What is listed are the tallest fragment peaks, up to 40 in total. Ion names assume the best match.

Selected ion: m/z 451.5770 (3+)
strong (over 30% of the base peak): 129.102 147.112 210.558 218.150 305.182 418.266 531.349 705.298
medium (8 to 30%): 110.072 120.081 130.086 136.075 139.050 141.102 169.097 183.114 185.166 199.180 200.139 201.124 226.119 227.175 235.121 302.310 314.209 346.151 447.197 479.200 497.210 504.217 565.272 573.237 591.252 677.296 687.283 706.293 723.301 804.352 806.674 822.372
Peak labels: y1 147.112; y2 218.150; y3 305.182; y4 418.266; y5 531.349; b7 723.301; b8 822.372; y1-18 129.102; y1-17 130.086; y2-18 200.139; y2-17 201.124; b3-18 346.151; b4-18 447.197; b5-18 504.217; b6-18 591.252; b7-18 705.298; internal II-28 199.180; internal II 227.175; internal PH 235.121; internal IIS 314.209; imm. H 110.072
Plausible peptides:
* EPHTGSNVIISAK (prob. 0.99)
PTMs: none; Chemical formula: C58H97N17O20; Intensity explained: 74%; Bonds covered: 6 of 12; Observed mass: 1351.709 Da; Residues whose order the peaks leave open: E1-N7

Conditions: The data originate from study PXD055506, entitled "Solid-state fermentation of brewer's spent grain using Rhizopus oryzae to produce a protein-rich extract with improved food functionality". The study's record names Hordeum vulgare and Rhizopus arrhizus. Recorded for this sample: treatment: solid-state fermentation with Rhizopus oryzae; material: brewer's spent grain. Digest: trypsin. Fragmentation: HCD; instrument: Q Exactive HF.